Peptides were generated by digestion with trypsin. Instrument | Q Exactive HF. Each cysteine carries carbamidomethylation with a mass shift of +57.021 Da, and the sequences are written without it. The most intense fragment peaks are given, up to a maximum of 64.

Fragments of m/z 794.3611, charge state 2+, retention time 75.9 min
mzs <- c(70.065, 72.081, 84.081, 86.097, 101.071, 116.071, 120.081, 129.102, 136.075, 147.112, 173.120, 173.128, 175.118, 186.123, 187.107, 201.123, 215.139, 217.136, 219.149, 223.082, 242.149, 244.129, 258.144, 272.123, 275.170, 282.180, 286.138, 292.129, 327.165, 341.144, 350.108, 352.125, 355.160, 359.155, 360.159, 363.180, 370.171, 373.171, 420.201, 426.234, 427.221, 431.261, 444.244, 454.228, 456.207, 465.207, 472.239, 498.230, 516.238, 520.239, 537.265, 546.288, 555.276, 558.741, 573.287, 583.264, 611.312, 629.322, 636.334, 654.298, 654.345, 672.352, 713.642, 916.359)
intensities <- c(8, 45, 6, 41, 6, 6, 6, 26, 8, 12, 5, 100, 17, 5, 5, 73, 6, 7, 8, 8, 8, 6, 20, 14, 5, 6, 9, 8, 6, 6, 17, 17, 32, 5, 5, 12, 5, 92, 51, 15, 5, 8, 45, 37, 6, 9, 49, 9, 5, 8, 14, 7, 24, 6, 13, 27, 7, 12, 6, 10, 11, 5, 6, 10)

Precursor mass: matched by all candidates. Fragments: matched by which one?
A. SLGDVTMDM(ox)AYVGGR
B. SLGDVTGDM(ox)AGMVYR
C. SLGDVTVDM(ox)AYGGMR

SLGDVTVDM(ox)AYGGMR, choice C. How many b and y ions match? 7 for A, 7 for B and 13 for C.

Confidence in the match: near certain
Peak annotations: y1 (175.118); y3 (363.180); y4 (420.201); y5 (583.264); y6 (654.298); y8 (916.359); y10++ (558.741); b2 (201.123); b3 (258.144); b4 (373.171); b5 (472.239); b6 (573.287); b7 (672.352); b4-H2O (355.160); b5-H2O (454.228); b6-H2O (555.276); b7-H2O (654.345); a2 (173.128); a5 (444.244); int(GDV) (272.123); int(LGD) (286.138); int(AYG) (292.129); imm V (72.081); imm L/I (86.097); imm Y (136.075)